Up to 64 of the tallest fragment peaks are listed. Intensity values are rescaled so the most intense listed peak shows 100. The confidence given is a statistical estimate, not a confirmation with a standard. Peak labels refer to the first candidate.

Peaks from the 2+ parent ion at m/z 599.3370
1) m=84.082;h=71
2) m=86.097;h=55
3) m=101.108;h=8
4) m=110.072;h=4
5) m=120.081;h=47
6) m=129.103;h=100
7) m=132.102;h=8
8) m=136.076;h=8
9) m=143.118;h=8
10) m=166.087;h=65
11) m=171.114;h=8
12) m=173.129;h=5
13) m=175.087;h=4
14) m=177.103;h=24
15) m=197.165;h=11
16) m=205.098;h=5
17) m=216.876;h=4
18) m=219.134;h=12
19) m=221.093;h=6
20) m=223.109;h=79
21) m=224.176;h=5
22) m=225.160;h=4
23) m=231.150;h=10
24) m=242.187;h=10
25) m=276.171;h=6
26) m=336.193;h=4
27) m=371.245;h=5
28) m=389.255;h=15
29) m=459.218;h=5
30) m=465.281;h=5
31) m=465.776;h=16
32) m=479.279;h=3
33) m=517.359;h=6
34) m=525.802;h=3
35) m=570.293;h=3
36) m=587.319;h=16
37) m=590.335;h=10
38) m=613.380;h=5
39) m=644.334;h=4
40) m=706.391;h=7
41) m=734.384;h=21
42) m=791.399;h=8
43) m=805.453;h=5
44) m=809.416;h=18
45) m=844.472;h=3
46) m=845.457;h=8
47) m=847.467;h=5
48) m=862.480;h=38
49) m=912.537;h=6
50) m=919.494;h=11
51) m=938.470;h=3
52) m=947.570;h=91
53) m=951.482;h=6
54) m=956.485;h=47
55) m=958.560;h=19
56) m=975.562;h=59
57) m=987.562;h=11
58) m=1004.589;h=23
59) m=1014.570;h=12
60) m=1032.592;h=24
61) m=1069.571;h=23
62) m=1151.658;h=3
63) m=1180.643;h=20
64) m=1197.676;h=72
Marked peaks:
ion	m/z
y1+ +F	166.087
y2+ +G	223.109
y3+ +L	336.193
y8+	809.416
y9+ +F	956.485
y10+ +L	1069.571
b2+ +KL	242.187
b3+ +F	389.255
b7+	805.453
b8+ +G	862.480
b9+ +L	975.562
b10+ +G	1032.592
y2-H2O+	205.098
y8-H2O+	791.399
y9-H2O+	938.470
b2-H2O+	224.176
b2-NH3+	225.160
b3-H2O+	371.245
b5-H2O+	613.380
b8-H2O+	844.472
b8-NH3+	845.457
b9-H2O++	479.279
b10-H2O+	1014.570
a1+	101.108
a9+	947.570
a10+	1004.589
precursor-H2O++	590.335
int(GL-CO)	143.118
int(GL)	171.114
int(FK)	276.171
Imm-K-NH3	84.082
Imm-L/I	86.097
Imm-F	120.081
ID: KLFKNSSGLGF (secure)
Formula: C56H88N14O15 | Calculated mass: 1196.6554 Da | Error: +3.4 ppm | Intensity explained: 64% | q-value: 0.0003 | Organism: Homo sapiens | Neutral mass: 1196.659 Da | Order taken from the database: K4-S7

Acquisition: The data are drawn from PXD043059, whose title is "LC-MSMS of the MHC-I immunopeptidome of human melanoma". Taxon: Homo sapiens. Experimental condition: extract: MHC class I immunoprecipitated peptides. No digest: the peptides were measured without adding a protease. Note that the instrument was orbitrap.